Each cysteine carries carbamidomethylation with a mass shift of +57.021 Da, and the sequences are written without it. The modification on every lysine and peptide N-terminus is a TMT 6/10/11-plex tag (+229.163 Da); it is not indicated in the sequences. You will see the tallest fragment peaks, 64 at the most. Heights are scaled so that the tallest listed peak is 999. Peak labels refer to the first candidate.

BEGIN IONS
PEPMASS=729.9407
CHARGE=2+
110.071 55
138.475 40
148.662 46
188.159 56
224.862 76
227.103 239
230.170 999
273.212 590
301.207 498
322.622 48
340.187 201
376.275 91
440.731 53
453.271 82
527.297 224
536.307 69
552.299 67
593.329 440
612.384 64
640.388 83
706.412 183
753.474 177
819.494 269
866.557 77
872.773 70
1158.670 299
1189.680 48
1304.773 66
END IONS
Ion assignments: 376.28 = y1; 536.31 = y2; 593.33 = y3; 706.41 = y4; 819.49 = y5; 1158.67 = y8; 301.21 = b1; 527.30 = b3; 640.39 = b4; 753.47 = b5; 866.56 = b6; 273.21 = a1; 227.10 = PE internal; 340.19 = PEI internal; 453.27 = PEIL internal; 230.17 = cleaved tag
Top candidate: APEILLGCK
How sure: 99%
Formula: C60[13C]8H117N13[15N]2O17S; Theoretical neutral mass: 1457.8682 Da; Mass error: -0.9 ppm; Share of listed intensity explained: 87%; Cleavages seen: 7 of 8; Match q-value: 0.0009; Protein: Cyclin-dependent kinase 2 (CDK2, P24941); Observed mass: 1457.867 Da; Order taken from the database: P2-E3

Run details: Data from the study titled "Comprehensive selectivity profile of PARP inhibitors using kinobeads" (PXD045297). Sample organism: Homo sapiens. Recorded for this sample: material: lysate mix of HEK293, K-562, HepG2 cells and placenta; method: kinobeads pull-down, TMT labelled. Protein digestion was performed with trypsin.